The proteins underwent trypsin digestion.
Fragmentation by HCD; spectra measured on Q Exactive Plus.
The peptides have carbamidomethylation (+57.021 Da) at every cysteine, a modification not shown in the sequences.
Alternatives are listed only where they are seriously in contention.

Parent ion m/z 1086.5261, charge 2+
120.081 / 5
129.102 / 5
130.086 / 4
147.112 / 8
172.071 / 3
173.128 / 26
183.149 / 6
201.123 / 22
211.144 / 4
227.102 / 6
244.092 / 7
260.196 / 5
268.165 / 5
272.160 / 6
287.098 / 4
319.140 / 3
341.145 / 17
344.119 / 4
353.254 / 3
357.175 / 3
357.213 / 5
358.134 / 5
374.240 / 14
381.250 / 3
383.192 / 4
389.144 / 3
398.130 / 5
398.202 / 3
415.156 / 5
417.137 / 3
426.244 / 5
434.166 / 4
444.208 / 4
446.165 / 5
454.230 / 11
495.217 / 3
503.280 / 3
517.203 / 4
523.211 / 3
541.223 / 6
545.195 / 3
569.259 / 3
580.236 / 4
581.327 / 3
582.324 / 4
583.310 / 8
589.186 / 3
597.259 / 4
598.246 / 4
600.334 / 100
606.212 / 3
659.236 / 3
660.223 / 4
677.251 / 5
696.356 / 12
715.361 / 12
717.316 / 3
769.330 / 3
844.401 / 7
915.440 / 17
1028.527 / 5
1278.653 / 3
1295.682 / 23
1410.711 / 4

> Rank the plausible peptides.
SLAGDNGFDPLGLAEDPENLK
Chance of being right: 99%

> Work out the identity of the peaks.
{"147.112": "y1 +K", "260.196": "y2 +L", "374.240": "y3 +N", "503.280": "y4 +E", "600.334": "y5 +P", "715.361": "y6 +D", "844.401": "y7 +E", "915.440": "y8 +A", "1028.527": "y9 +L", "1295.682": "y12 +PLG", "1410.711": "y13 +D", "201.123": "b2 +SL", "272.160": "b3 +A", "444.208": "b5 +GD", "129.102": "y1-H2O", "130.086": "y1-NH3", "357.213": "y3-NH3", "582.324": "y5-H2O", "583.310": "y5-NH3", "1278.653": "y12-NH3", "541.223": "b6-NH3", "597.259": "b7-H2O", "598.246": "b7-NH3", "173.128": "a2", "172.071": "NG internal", "183.149": "PL-CO internal", "211.144": "PL internal", "227.102": "PE internal", "244.092": "EN internal", "268.165": "PLG internal", "287.098": "GDN internal", "319.140": "NGF internal", "341.145": "PEN internal", "344.119": "GDNG internal", "357.175": "ENL internal", "358.134": "AGDN internal", "381.250": "PLGL internal", "383.192": "DPLG internal", "434.166": "DNGF internal", "454.230": "PENL internal", "581.327": "PLGLAE internal", "120.081": "F immonium"}

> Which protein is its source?
Chlorophyll a-b binding protein 4, chloroplastic (LHCA4, P27521), residues 70 to 90.

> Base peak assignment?
m/z 600.334 = y5; the last 5 residues (PENLK), charge 1+.

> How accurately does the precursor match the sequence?
The m/z calculates to 1086.5264, so the error is -0.3 ppm.

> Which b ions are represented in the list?
b2, b3 and b5.